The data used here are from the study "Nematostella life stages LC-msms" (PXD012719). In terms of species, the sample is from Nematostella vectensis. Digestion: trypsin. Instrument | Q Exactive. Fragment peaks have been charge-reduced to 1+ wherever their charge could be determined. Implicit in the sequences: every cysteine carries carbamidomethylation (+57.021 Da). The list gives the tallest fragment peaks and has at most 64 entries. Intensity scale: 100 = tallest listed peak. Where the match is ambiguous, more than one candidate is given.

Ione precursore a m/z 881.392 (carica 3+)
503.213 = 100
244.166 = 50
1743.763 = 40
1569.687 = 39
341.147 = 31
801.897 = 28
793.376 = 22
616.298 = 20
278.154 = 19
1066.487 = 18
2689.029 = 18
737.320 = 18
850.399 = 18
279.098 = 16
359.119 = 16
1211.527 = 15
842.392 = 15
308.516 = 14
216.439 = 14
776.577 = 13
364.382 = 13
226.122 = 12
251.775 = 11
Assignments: [(244.17, "y2"), (1066.49, "y9"), (1569.69, "y13"), (503.21, "b4"), (616.30, "b5"), (279.10, "int. YD"), (341.15, "int. PQD"), (359.12, "int. QDD")]
Peptide matches: {"[-17.0265]-QIYDIQDDVPQDYSELCDAFPK": "90%"}
Modified residues: cyclisation to pyroglutamate on the N-terminus
Calculated monoisotopic mass: 2641.1530 Da
Backbone bonds with an ion: 5 of 21
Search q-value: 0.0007
Source protein: NACHT domain-containing protein (NEMVEDRAFT_v1g94204, A7RUS0)
Protein positions: 373-394
Residues the ladder does not order: Q1-D4, Q6-V9, P10-Y13, S14-F20, P21-K22